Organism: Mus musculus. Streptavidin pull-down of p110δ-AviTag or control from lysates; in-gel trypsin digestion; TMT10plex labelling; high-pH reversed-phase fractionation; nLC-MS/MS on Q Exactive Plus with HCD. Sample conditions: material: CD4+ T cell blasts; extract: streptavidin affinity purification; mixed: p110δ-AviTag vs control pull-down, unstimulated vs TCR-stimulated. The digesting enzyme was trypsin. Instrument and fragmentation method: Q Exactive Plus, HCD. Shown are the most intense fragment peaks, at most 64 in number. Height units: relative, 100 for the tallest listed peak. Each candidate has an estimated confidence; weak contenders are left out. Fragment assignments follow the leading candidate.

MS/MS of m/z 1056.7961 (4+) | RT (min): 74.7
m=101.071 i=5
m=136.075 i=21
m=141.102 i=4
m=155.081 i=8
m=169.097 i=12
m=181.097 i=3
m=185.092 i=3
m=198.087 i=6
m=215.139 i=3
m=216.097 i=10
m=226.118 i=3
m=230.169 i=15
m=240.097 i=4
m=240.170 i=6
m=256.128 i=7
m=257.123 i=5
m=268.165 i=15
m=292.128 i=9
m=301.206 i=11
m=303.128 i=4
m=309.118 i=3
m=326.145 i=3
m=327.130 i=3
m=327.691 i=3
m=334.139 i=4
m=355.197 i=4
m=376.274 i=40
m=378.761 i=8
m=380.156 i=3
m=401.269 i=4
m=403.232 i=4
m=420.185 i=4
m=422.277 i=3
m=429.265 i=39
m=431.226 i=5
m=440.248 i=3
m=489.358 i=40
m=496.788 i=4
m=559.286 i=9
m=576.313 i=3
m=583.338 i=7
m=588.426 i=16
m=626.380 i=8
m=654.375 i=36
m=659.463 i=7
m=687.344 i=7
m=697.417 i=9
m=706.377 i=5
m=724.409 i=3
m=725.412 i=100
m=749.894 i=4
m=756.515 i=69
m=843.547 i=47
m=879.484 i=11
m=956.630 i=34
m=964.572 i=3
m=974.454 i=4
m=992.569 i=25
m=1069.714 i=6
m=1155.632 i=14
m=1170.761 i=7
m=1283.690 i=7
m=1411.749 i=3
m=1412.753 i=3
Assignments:
376.274	y1
489.358	y2
588.426	y3
659.463	y4
756.515	y5
378.761	y5^2
843.547	y6
422.277	y6^2
956.630	y7
1069.714	y8
1170.761	y9
301.206	b1
429.265	b2
583.338	b4
654.375	b5
725.412	b6
879.484	b8
992.569	b9
1155.632	b10
1283.690	b11
1411.749	b12
401.269	a2
626.380	a5
697.417	a6
964.572	a9
141.102	internal AP-CO
155.081	internal PG
169.097	internal AP
185.092	internal SP
198.087	internal QS-H2O
215.139	internal TI
216.097	internal QS
226.118	internal QP
256.128	internal SPA
257.123	internal QQ
268.165	internal PGL
292.128	internal YQ
303.128	internal TNS
355.197	internal SPAV
420.185	internal YQQ
431.226	internal PGLY
559.286	internal PGLYQ
687.344	internal PGLYQQ
101.071	imm. Q
136.075	imm. Y
230.169	tag ion
1412.753	b12 13C
Top candidate: [TMT6plex]-AQPGAAPGLYQQSAEGSSGQSTATNSQSYTIISPAVLK[TMT6plex]
Conf.: 99%
Modified residues: a TMT 6/10/11-plex tag on the N-terminus and a TMT 6/10/11-plex tag on K38
Calculated monoisotopic mass: 4223.1752 Da
Intensity explained: 92%
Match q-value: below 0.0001
Source protein: RNA-binding protein 10 (Rbm10, Q99KG3)
Residues: 498-535
Residues whose order the peaks leave open: P3-G4, P7-G8, S13-Y29